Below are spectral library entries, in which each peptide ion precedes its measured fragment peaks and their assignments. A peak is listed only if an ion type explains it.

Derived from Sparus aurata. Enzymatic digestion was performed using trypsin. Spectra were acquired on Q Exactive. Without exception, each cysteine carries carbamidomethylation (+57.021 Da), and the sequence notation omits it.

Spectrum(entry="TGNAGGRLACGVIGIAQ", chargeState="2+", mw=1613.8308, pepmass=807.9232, mass=[130.049, 147.075, 201.086, 218.112, 273.117, 388.217, 508.238, 557.771, 634.314, 642.822, 798.417, 1086.536, 1114.535, 1199.628, 1227.622, 1284.637, 1369.733, 1397.724], int=[267, 765, 288, 999, 185, 176, 234, 312, 174, 250, 220, 270, 454, 247, 319, 385, 306, 295], assignment=["y1-NH3", "y1", "y2-NH3", "y2", "b3", "y4", "b11 2+", "b12 2+", "b14-NH3 2+", "b14 2+", "b9", "a12", "b12", "a13", "b13", "b14", "a15", "b15"])
Assignment confidence: very strong

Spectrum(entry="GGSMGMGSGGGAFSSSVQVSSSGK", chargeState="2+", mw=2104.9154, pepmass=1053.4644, mass=[202.081, 204.134, 291.165, 378.197, 390.144, 465.229, 503.173, 560.196, 564.297, 674.346, 675.328, 692.356, 791.423, 878.461, 965.486, 1199.591, 1270.626, 1327.643, 1384.672, 1441.681, 1528.720, 1585.735, 1716.770, 1773.808], int=[168, 181, 265, 377, 109, 999, 178, 163, 332, 135, 174, 478, 134, 161, 283, 439, 130, 211, 279, 495, 261, 660, 112, 165], assignment=["b3", "y2", "y3", "y4", "b5", "y5", "b6-H2O", "b7-H2O", "y6", "y7-H2O", "y7-NH3", "y7", "y8", "y9", "y10", "y12", "y13", "y14", "y15", "y16", "y17", "y18", "y19", "y20"])
Assignment confidence: very strong